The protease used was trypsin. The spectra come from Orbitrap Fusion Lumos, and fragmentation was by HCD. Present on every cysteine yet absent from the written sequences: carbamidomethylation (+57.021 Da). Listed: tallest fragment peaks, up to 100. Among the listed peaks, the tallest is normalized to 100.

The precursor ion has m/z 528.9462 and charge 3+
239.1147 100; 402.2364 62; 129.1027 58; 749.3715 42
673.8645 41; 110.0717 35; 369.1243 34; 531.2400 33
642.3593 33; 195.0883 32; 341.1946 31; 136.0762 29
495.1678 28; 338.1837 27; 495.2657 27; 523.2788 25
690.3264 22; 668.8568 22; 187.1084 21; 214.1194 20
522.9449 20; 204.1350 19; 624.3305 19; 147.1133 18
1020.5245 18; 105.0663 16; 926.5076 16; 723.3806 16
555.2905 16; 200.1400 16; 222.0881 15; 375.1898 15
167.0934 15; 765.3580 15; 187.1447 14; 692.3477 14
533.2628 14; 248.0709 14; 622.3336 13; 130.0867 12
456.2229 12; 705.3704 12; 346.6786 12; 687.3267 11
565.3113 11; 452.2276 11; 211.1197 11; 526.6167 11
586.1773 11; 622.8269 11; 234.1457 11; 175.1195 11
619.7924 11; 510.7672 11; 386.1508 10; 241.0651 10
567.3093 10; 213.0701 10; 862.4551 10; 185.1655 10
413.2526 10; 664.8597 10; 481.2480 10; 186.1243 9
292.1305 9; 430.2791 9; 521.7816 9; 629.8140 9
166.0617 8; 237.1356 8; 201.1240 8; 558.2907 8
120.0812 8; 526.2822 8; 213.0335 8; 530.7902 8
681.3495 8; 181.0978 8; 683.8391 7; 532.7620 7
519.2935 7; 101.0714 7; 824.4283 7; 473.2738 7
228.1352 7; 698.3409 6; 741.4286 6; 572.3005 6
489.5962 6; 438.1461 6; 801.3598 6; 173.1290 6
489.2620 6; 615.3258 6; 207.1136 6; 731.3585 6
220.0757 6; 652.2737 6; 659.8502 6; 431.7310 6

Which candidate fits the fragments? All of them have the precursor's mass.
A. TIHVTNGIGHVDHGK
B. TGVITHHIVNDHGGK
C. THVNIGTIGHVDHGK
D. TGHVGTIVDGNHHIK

C = THVNIGTIGHVDHGK.

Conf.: confident, 99%
Marked peaks:
147.1133: y1
204.1350: y2
341.1946: y3
456.2229: y4
555.2905: y5
692.3477: y6
346.6786: y6++
749.3715: y7
375.1898: y7++
862.4551: y8
431.7310: y8++
1020.5245: y10
510.7672: y10++
567.3093: y11++
624.3305: y12++
673.8645: y13++
495.2657: y14+++
239.1147: b2
338.1837: b3
452.2276: b4
565.3113: b5
622.3336: b6
723.3806: b7
622.8269: b12++
129.1027: y1-H2O
130.0867: y1-NH3
186.1243: y2-H2O
187.1084: y2-NH3
731.3585: y7-H2O
615.3258: y12-H2O++
664.8597: y13-H2O++
705.3704: b7-H2O
211.1197: a2
522.9449: prec-H2O+++
167.0934: int(GH-CO)
195.0883: int(GH)
200.1400: int(NI-CO)
214.1194: int(VN)
228.1352: int(NI)
237.1356: int(HV)
110.0717: H immonium
523.2788: prec-H2O+++ isotope